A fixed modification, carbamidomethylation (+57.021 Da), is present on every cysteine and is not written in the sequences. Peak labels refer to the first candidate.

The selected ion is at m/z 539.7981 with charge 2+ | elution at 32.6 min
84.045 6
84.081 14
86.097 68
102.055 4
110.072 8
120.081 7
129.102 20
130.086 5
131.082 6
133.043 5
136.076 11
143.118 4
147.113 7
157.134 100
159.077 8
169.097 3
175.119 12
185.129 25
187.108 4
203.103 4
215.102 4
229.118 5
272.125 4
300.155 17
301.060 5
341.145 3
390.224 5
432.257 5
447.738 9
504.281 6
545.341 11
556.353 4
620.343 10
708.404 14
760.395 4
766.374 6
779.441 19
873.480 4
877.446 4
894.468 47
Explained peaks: 84.045: Imm-E-H2O, 84.081: Imm-K-NH3, 86.097: Imm-L/I, 102.055: Imm-E, 129.102: y1-H2O+, 130.086: y1-NH3+, 136.076: Imm-Y, 147.113: y1+, 157.134: a2+, 185.129: b2+, 229.118: internal-ID, 300.155: b3+, 390.224: y6++, 432.257: y3+, 447.738: y7++, 504.281: y8++, 545.341: y4+, 708.404: y5+, 779.441: y6+, 877.446: y7-NH3+, 894.468: y7+
Proposed peptide: AIDAYLREK 0.99
Mods: none
Chemical formula: C48H79N13O15
Monoisotopic mass: 1077.5819 Da
Precursor mass error: -0.2 ppm
Explained intensity: 79%
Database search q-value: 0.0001
Order not shown by the fragments: R7-E8

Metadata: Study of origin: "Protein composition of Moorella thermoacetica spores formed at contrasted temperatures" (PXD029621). The biological source of the sample is Moorella thermoacetica ATCC 39073. enzyme=trypsin. Mass spectrometer: Exactive Plus. Fragmentation method: HCD.